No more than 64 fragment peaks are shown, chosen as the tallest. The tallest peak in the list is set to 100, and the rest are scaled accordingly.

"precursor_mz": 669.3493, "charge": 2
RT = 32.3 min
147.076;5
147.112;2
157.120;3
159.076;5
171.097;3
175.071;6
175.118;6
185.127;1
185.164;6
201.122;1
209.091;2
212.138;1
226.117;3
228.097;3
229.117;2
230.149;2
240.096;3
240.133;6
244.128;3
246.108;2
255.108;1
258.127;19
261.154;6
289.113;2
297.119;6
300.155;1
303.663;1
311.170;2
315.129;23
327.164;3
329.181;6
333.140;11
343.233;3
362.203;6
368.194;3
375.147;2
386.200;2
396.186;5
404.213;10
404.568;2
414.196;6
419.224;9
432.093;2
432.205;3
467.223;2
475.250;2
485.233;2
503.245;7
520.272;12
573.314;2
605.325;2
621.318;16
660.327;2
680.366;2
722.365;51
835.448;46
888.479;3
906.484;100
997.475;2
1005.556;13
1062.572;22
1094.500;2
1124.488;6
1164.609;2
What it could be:
1. SSTGVAITTTGTNK [0.99]
Share of listed intensity explained: 77% | Measured neutral mass: 1336.684 Da | Specificity: one end was not made by the enzyme | Order taken from the database: none
Peak assignments:
a2	147.076
y1	147.112
internal TG	159.076
b2	175.071
internal AI	185.127
internal STG-H2O	228.097
y2-NH3	244.128
internal STG	246.108
y2	261.154
b4-H2O	315.129
internal TGVA	329.181
b4	333.140
y3	362.203
a5	404.213
b5-H2O	414.196
y4	419.224
b5	432.205
a6	475.250
b6-H2O	485.233
b6	503.245
y5	520.272
y12-H2O 2+	573.314
y6	621.318
y7	722.365
y8	835.448
y9-H2O	888.479
y9	906.484
y10	1005.556
y11	1062.572

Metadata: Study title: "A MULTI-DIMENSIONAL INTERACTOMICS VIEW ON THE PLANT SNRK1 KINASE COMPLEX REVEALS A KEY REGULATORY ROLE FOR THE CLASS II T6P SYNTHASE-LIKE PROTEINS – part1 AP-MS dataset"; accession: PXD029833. This one is from Arabidopsis thaliana. Protein cleavage by trypsin.